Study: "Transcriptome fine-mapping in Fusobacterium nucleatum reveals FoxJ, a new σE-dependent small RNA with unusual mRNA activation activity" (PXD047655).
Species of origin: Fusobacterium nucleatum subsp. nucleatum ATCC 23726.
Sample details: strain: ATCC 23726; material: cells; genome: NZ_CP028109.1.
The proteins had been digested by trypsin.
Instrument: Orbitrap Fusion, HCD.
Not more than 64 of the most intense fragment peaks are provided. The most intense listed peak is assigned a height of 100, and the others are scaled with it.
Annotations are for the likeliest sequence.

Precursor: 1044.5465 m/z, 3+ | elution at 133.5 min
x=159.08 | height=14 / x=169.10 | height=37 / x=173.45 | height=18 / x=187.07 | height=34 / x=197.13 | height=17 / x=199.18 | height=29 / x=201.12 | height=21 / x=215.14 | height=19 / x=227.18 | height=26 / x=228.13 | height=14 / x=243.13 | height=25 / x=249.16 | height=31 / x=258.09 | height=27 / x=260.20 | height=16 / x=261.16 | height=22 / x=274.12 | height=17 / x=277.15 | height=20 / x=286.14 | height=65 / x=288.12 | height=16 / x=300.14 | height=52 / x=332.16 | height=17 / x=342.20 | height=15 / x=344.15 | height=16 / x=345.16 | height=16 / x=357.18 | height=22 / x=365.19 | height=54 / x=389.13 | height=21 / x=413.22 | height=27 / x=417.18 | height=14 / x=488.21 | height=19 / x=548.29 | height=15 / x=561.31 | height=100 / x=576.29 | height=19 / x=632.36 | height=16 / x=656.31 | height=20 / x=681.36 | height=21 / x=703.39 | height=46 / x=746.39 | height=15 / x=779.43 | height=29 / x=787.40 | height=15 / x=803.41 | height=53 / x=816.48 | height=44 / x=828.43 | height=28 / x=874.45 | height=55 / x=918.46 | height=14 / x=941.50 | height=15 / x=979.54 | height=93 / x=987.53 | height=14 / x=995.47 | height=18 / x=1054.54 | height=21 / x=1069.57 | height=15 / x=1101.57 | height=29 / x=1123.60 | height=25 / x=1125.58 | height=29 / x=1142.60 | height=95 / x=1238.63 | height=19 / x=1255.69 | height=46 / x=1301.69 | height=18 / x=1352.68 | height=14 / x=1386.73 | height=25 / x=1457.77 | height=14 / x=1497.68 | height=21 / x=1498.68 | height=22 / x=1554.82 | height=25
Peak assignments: y3 (365.19), y5 (561.31), y7 (746.39), y8 (803.41), y9 (874.45), y10 (987.53), y11 (1101.57), y13 (1301.69), b2 (227.18), b3 (342.20), b10 (1054.54), b11 (1125.58), a2 (199.18), int VGA (228.13), int DEV (344.15), int C[Carbamidomethyl]LA (345.16), int ENI (357.18)
Possible identities:
1. LIDEVGAENIAYVC[Carbamidomethyl]LAVTVNLAGGQPVSMK	very likely, 90%
PTMs: carbamidomethylation on C14
Molecular formula: C137H227N35O44S2
Monoisotopic mass: 3130.6043 Da
Explained intensity: 29%
Protein match: Tyrosine phenol-lyase (tpl, Q8RHM6)
Order not fixed by the main ion series: E4-I10, Y12-V17, T18-V19, G24-Q25, P26-V27, S28-K30
Another precursor seems to contribute: DAVVASMIIAEMATTFENNGSSIYNEIIK (3+), giving b2 (187.07), y2 (260.20), b3 (286.14), y6 (779.43), b8 (787.40), y8 (979.54), y10 (1123.60)